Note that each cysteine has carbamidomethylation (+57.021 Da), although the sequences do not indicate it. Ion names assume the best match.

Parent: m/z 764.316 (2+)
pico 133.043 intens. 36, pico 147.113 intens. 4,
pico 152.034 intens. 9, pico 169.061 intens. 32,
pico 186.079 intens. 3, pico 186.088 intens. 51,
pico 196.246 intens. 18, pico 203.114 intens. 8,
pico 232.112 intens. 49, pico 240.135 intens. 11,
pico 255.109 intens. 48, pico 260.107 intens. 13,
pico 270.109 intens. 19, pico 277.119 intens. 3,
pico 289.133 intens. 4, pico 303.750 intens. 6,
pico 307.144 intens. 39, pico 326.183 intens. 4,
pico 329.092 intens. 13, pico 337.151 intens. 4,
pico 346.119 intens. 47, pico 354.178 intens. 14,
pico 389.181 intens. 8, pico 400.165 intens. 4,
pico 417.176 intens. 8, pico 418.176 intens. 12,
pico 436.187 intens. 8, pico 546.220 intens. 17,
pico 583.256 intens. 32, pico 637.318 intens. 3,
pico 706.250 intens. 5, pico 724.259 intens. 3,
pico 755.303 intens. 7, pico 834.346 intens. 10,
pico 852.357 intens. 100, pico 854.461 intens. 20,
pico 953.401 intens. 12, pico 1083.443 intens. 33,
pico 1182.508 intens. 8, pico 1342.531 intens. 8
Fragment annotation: -
Best match: none found

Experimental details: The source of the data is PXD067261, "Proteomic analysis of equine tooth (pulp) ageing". Organism of origin: Equus caballus. The sample: material: dental pulp of cheek tooth; extract: guanidine hydrochloride extract. Proteins were cut into peptides with trypsin. Instrument used: Q Exactive HF.